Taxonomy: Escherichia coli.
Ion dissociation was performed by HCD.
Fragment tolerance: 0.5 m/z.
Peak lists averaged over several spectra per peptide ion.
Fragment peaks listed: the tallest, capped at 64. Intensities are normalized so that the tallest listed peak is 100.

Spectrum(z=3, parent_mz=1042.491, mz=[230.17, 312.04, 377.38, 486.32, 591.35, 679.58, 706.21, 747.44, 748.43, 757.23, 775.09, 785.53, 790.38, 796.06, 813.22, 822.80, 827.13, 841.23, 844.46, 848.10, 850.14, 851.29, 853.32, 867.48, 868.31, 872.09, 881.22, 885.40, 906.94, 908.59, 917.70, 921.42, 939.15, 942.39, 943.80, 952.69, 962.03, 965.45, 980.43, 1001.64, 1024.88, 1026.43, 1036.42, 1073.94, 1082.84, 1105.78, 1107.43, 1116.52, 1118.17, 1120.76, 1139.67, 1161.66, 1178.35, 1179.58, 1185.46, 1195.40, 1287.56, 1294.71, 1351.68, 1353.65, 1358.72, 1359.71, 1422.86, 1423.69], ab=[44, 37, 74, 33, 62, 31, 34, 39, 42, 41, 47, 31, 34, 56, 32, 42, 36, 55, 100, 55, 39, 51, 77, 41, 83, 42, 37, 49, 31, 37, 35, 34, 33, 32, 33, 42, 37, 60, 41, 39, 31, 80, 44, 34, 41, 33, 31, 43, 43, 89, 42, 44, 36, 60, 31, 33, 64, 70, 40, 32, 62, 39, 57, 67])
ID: TQFMGPEGVGNASLSNIAGDAAEGM[+15.9949]LVTM[+15.9949]PK (90%)
Modifications: oxidation on M25 and oxidation on M29
Theoretical neutral mass: 3124.4515 Da
Explained intensity: 20%
Backbone bonds with an ion: 11 of 30
Species: Escherichia coli
Order not fixed by the main ion series: T1-Q2, M4-G8, V9-N16, A21-E23, M25-L26, V27-K31
Annotation:
b2	230.17
b3	377.38
y5	591.35
b16++	796.06
y7	851.29
y8	908.59
y23++	1139.67
y11	1179.58
y12	1294.71
y13	1351.68
y14	1422.86